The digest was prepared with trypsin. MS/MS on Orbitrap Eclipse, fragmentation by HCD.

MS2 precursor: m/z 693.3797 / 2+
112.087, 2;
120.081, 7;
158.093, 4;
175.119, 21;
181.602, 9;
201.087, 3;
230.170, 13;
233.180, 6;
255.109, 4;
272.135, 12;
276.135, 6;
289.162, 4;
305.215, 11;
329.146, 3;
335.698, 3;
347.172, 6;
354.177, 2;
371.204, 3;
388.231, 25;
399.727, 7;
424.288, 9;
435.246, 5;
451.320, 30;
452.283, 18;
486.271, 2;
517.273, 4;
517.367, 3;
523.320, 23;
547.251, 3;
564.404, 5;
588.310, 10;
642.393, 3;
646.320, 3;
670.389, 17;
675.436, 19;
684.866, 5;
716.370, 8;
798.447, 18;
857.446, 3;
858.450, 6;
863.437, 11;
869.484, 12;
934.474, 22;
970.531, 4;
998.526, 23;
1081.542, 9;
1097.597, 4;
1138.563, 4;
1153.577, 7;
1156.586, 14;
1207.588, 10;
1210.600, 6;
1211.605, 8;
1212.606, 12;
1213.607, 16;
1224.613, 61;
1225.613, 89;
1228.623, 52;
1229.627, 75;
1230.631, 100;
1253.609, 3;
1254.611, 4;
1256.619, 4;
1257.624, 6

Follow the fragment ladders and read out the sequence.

Precursor at m/z 693.3797 and 2+, hence neutral mass 1384.745 Da.

The y ions, taken from the C-terminus, build up from water plus a proton (19.018):
y1 175.119: +156.101 = R
y2 289.162: +114.043 = N
y3 388.231: +99.069 = V
y4 517.273: +129.042 = E
y5 588.310: +71.037 = A
y6 716.370: +128.060 = Q
y7 863.437: +147.067 = F
y8 934.474: +71.037 = A
Last y ion to whole peptide (MH+): 451.28 = F with the terminal +304.21

b series, N-terminal end first, starting from the mass of a proton (1.007):
b1 452.283: +451.276 = F with the terminal +304.21
b2 523.320: +71.037 = A
b3 670.389: +147.069 = F
b4 798.447: +128.058 = Q
b5 869.484: +71.037 = A
b6 998.526: +129.042 = E
b7 1097.597: +99.071 = V
From: last b ion; to: whole peptide (MH+ - H2O); difference: 270.14 = a gap consistent with N + R

Peptide matched to the spectrum: (tmtpro)-FAFQAEVNR, computed mass 1384.742 Da.

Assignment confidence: firm, 99%
Assignments: {"y3": 388.231, "b2": 523.320, "b6": 998.526, "y8": 934.474, "y1": 175.119, "b4": 798.447, "b1": 452.283, "b3": 670.389, "y2-NH3": 272.135, "b5": 869.484, "cleaved tag": 305.215, "y7": 863.437, "y5": 588.310, "a1": 424.288, "y6": 716.370, "immonium F": 120.081, "int. AFQ": 347.172, "precursor-NH3^2+": 684.866, "y2": 289.162, "y4": 517.273, "y1-NH3": 158.093, "b7": 1097.597, "a6": 970.531, "y3-NH3": 371.204, "a3": 642.393, "int. QAE": 329.146, "immonium R-NH3": 112.087}